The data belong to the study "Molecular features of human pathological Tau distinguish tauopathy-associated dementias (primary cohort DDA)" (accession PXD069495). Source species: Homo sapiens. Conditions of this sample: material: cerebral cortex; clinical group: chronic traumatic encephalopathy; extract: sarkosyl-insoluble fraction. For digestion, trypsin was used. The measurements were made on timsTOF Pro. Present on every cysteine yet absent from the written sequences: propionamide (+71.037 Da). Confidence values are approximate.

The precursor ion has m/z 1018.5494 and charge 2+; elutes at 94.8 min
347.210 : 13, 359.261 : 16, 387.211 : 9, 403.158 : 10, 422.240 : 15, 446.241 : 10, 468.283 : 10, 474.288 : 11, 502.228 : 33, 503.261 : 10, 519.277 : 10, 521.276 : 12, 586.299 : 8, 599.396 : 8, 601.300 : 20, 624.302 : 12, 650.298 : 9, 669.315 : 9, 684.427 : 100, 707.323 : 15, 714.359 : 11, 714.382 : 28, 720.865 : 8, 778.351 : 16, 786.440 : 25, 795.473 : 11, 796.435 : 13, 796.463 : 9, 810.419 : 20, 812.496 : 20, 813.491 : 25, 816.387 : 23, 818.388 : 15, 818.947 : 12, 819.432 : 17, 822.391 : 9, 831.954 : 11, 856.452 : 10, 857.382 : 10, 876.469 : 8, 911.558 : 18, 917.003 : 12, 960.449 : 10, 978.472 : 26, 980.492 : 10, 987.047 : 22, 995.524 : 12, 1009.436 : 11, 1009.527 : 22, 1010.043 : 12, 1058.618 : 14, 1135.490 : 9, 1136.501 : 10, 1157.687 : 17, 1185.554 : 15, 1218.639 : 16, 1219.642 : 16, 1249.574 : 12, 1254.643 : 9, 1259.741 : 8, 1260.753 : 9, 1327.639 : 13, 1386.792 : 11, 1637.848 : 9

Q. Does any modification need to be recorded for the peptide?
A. Yes, modified as follows: oxidation on M7.

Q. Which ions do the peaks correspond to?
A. {"359.261": "y3", "474.288": "y4", "684.427": "y6", "812.496": "y7", "911.558": "y8", "1058.618": "y9", "1157.687": "y10", "1386.792": "y13", "446.241": "b5", "503.261": "b6", "650.298": "b7", "707.323": "b8", "778.351": "b9", "978.472": "b11", "795.473": "y7-17", "586.299": "b7-64", "714.359": "b9-64", "960.449": "b11-18", "1009.527": "precursor-18^2", "1010.043": "precursor-17^2"}

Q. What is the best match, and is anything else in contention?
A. FGGLAGM(ox)GATVFVQPLDLVK - high, 99%